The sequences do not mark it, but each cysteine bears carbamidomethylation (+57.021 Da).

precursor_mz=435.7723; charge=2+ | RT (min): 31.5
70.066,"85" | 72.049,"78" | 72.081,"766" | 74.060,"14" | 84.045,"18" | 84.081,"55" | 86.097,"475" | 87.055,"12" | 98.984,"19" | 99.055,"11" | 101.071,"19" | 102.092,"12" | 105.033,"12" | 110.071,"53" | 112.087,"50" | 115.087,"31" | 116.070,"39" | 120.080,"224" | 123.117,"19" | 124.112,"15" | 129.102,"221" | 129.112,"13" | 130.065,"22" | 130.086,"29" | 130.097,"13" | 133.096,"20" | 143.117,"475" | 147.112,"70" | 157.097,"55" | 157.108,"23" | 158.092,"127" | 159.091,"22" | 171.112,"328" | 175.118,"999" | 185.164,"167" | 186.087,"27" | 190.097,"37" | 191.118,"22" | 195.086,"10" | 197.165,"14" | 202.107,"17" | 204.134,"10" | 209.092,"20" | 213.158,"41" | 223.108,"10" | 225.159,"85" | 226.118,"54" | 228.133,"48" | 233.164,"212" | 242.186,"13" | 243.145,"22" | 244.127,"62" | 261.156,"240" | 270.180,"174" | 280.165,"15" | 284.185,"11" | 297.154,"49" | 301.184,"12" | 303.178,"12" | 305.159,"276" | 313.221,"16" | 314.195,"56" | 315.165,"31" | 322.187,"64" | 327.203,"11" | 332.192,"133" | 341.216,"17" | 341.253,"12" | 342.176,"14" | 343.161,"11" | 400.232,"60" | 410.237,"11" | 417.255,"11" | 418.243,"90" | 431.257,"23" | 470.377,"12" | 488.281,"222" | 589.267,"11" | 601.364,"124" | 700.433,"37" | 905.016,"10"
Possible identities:
#1 GLVIGVANK (0.99)
Modifications: none
Monoisotopic mass: 869.5335 Da
Bonds covered: 7 of 8
Protein's organism: Nitrospira moscoviensis
Observed mass: 869.530 Da
Stretches of unproven order: G1-L2
Annotation:
- imm V, 72.081
- imm K-NH3, 84.081
- imm L/I, 86.097
- imm N, 87.055
- y1-H2O, 129.102
- y1-NH3, 130.086
- a2, 143.117
- y1, 147.112
- int GV, 157.097
- int AN-CO, 158.092
- b2, 171.112
- int LV-CO, 185.164
- int AN, 186.087
- int LV, 213.158
- int GVA, 228.133
- a3, 242.186
- y2-H2O, 243.145
- y2-NH3, 244.127
- y2, 261.156
- b3, 270.180
- y6++, 301.184
- y3-NH3, 315.165
- y3, 332.192
- int IGVA, 341.216
- int GVAN, 342.176
- y4, 431.257
- y5, 488.281
- y6, 601.364
- y7, 700.433

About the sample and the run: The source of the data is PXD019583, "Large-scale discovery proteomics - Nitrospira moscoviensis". Source organism: Nitrospira moscoviensis. Experimental condition: run type: fraction series; strain: M-1; genome: NZ_CP011801.1; material: cells; medium: NOB mineral salts medium with nitrite; setting: membrane bioreactor, steady state; extract: soluble protein fraction, high pH reversed-phase fractionated; fraction: high pH fraction 8. Proteins were subjected to digestion with trypsin. The mass spectrometer was Q Exactive.